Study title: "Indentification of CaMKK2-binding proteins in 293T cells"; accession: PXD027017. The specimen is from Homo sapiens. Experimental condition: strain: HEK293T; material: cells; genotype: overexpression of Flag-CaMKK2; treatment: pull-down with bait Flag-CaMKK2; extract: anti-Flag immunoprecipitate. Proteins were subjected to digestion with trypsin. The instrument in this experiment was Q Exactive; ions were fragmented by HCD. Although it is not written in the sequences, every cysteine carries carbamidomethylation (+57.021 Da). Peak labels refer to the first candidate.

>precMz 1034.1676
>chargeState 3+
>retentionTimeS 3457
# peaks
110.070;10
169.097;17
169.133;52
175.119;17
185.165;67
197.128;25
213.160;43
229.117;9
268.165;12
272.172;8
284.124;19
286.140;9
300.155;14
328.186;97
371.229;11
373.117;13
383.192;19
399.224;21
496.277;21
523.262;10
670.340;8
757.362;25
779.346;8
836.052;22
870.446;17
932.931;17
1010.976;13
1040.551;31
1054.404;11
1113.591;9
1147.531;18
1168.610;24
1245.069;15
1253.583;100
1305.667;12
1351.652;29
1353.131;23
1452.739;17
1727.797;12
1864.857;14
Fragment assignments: 175.119 y1 +R, 523.262 y4 +YNA, 757.362 y6 +SF, 870.446 y7 +L, 1040.551 y9 +GL, 1168.610 y10 +Q, 1305.667 y11 +H, 1452.739 y12 +F, 1727.797 y14 +CD, 1864.857 y15 +H, 932.931 y15++, 1010.976 y17++ +GV, 1147.531 y19++ +CL, 1253.583 y21++ +PD, 213.160 b2 +VL, 328.186 b3 +D, 399.224 b4 +A, 496.277 b5 +P, 1245.069 y21-NH3++, 185.165 a2, 371.229 a4, 169.097 internal AP, 169.133 internal PV-CO, 197.128 internal PV, 229.117 internal LD, 268.165 internal APV, 284.124 internal DAP, 300.155 internal LDA, 373.117 internal PDC, 383.192 internal DAPV, 110.070 imm(H)
Sequence: VLDAPVPDCLGVHCDFHQGLLSFYNAR 99%
Mods: only the fixed ones
Molecular formula: C138H206N38O40S2
Precursor mass error: +3.7 ppm
Backbone bonds with an ion: 17 of 26
From protein: Fibronectin type III and SPRY domain-containing protein 1 (FSD1, Q9BTV5)
Residues: 413-439
Taxon: Homo sapiens
Neutral mass: 3099.481 Da
Residues whose order the peaks leave open: V1-L2, P7-D8, C9-L10, G11-V12, C14-D15, G19-L20, S22-F23, Y24-A26